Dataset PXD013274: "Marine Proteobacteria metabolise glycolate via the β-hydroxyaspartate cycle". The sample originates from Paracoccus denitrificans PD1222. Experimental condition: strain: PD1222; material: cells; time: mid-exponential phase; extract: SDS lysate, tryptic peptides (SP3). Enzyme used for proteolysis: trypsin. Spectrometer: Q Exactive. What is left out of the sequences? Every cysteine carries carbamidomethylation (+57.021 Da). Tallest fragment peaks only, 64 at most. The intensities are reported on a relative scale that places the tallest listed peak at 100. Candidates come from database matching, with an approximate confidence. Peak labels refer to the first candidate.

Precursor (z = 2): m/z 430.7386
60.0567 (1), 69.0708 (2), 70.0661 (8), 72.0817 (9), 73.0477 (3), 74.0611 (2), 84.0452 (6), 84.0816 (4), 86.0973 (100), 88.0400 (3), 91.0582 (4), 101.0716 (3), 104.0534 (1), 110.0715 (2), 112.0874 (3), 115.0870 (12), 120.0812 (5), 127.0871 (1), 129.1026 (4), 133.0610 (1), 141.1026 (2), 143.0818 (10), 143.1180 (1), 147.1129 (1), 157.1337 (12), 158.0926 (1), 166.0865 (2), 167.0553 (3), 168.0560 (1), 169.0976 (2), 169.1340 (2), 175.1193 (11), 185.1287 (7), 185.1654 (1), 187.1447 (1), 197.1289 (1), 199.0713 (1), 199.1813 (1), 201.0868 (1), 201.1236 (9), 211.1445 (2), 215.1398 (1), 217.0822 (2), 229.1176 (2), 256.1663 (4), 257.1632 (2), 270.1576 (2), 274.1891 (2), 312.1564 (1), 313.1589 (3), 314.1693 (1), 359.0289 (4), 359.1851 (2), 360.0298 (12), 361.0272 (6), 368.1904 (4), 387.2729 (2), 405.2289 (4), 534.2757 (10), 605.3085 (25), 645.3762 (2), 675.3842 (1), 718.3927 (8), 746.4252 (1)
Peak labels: 175.1193 = y1 +R, 274.1891 = y2 +V, 405.2289 = y3 +M, 534.2757 = y4 +E, 605.3085 = y5 +A, 718.3927 = y6 +I, 143.0818 = b2 +AA, 256.1663 = b3 +I, 158.0926 = y1-NH3, 257.1632 = y2-NH3, 115.0870 = a2, 157.1337 = int AI-CO, 185.1287 = int AI, 201.0868 = int AE, 314.1693 = int IAE, 72.0817 = Imm-V, 84.0452 = Imm-E-H2O, 86.0973 = Imm-L/I, 104.0534 = Imm-M, 112.0874 = Imm-R-NH3
Top candidate: AAIAEMVR 0.99
PTMs: none | Calculated monoisotopic mass: 859.4586 Da | Share of listed intensity explained: 65% | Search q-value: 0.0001 | From protein: Methyltransferase type 11 (Pden_3913, A1B8Y5) | Neutral mass: 859.463 Da | Stretches of unproven order: none